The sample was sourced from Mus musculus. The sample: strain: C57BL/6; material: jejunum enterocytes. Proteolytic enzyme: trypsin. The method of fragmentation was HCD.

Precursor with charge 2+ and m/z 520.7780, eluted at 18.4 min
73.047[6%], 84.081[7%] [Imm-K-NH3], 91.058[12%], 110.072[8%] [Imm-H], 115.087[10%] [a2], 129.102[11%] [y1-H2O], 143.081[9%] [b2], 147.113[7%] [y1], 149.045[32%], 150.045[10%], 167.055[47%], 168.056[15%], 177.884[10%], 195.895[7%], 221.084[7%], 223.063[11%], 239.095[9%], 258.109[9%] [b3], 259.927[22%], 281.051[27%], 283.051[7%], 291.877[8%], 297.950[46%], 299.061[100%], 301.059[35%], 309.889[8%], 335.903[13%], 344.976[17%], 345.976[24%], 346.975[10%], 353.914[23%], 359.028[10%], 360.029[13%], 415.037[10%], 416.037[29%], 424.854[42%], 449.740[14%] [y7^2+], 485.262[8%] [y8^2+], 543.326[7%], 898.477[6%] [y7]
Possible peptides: {"AADVH(ox)EVRK": "doubtful"}
Neutral mass: 1039.541 Da